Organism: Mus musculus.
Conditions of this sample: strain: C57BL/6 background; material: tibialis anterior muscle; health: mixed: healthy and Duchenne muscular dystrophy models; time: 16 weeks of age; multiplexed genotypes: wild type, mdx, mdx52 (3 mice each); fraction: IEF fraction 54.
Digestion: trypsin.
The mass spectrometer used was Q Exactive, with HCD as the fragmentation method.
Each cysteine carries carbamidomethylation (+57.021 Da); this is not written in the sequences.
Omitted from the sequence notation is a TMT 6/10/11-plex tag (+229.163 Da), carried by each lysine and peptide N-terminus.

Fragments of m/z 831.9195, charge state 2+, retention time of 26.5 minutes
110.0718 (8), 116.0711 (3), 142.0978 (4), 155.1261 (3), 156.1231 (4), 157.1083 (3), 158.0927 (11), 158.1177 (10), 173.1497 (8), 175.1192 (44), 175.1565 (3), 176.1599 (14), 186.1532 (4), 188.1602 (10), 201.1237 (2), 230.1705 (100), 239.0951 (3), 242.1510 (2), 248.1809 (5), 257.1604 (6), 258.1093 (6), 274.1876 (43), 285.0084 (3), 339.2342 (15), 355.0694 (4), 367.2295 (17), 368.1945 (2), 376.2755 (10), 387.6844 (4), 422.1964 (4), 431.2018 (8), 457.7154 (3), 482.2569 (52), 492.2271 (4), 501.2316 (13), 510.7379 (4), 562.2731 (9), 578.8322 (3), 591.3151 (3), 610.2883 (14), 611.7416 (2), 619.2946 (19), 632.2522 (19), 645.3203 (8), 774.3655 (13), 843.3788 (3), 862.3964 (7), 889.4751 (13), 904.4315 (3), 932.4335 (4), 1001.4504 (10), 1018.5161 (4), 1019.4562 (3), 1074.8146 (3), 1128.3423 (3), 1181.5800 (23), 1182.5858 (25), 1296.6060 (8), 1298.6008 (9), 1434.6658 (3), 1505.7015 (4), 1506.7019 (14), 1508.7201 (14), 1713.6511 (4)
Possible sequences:
1. HDYESASLQEVR (0.99)
Chemical formula: C68[13C]4H112N19[15N]O25
Calculated mass: 1661.8212 Da
Error: +1.9 ppm
Backbone bonds with an ion: 8 of 11
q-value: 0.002
Residues the ladder does not order: S5-A6, L8-E10
What each peak is: 110.0718 -> imm H; 157.1083 -> y(1)-H2O; 158.0927 -> y(1)-NH3; 175.1192 -> y(1); 201.1237 -> internal-SL; 230.1705 -> whole tag; 242.1510 -> internal-LQ; 257.1604 -> y(2)-NH3; 258.1093 -> internal-QE; 274.1876 -> y(2); 339.2342 -> a(1); 367.2295 -> b(1); 457.7154 -> b(6)-H2O²⁺; 482.2569 -> b(2); 501.2316 -> b(7)-H2O²⁺; 645.3203 -> b(3); 774.3655 -> b(4); 843.3788 -> b(5)-H2O; 889.4751 -> y(8); 904.4315 -> a(6); 932.4335 -> b(6); 1001.4504 -> b(7)-H2O; 1018.5161 -> y(9); 1019.4562 -> b(7); 1181.5800 -> y(10); 1182.5858 -> y(10)+i; 1296.6060 -> y(11)